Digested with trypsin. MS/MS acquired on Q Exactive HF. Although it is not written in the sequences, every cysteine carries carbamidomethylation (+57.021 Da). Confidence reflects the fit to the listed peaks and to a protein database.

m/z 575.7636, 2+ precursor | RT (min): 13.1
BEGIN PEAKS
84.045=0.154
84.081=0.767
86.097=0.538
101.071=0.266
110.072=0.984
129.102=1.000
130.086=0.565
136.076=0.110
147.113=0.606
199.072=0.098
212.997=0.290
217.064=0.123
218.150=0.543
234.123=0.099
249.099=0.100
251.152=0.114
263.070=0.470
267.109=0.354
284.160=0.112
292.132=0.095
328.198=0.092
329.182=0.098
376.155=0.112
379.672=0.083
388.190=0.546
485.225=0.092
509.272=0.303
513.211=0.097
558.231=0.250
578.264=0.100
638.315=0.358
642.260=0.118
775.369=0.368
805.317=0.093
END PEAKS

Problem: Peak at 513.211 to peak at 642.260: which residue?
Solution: The step is 129.049; glutamate (E) has residue mass 129.043 and matches it.

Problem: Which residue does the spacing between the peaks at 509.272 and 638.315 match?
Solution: The peaks are 129.043 apart, matching glutamate (E) with residue mass 129.043.

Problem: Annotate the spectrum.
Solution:
y(1): 147.113
y(2): 218.150
y(4): 509.272
y(5): 638.315
y(6): 775.369
y(6) 2+: 388.190
b(2): 263.070
b(3): 376.155
b(4): 513.211
b(5): 642.260
b(6): 805.317
y(1)-H2O: 129.102
y(1)-NH3: 130.086
y(3)-H2O: 328.198
y(3)-NH3: 329.182
y(6)-NH3 2+: 379.672
b(2)-CH4SO: 199.072
int HE-H2O: 249.099
int IH: 251.152
int HE: 267.109
int HEYQ: 558.231
imm E-H2O: 84.045
imm K-NH3: 84.081
imm L/I: 86.097
imm Q: 101.071
imm H: 110.072
imm Y: 136.076

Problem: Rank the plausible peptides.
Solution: M[Oxidation]DIHEYQAK
Estimated confidence: 99%
Competing matches: n/a